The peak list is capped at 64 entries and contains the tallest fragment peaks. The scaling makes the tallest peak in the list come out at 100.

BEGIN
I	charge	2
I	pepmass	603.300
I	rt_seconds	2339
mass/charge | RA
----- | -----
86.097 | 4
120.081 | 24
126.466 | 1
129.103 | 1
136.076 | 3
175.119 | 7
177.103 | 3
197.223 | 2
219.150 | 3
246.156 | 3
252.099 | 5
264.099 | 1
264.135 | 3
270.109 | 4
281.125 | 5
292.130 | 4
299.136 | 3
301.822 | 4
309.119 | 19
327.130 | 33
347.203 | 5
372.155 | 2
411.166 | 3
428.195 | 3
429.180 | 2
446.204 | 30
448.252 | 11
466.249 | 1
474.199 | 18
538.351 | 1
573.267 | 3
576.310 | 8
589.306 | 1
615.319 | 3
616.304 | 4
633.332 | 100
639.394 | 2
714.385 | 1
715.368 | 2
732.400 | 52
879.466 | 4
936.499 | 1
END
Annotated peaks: 120.081 imm. F; 175.119 y1; 246.156 y2; 252.099 b3-18; 270.109 b3; 292.130 int SGF; 299.136 a4; 309.119 b4-18; 327.130 b4; 347.203 y3; 446.204 a5; 448.252 y4; 474.199 b5; 573.267 b6; 576.310 y5; 615.319 y6-18; 616.304 y6-17; 633.332 y6; 714.385 y7-18; 715.368 y7-17; 732.400 y7; 879.466 y8
Shortlist:
1. (pyro)-QASGFVGQTTAR | 0.99
Mods: cyclisation to pyroglutamate on the N-terminus
Chemical formula: C51H80N16O18
Backbone bonds with an ion: 9 of 11
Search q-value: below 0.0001
Protein match: RuvB-like helicase (SMACR_12785, A0A8S8ZS99)
Protein's organism: Sordaria macrospora
Measured neutral mass: 1204.585 Da
Residues the ladder does not order: Q1-S3

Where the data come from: organism=Sordaria macrospora. Peptides were generated by digestion with trypsin.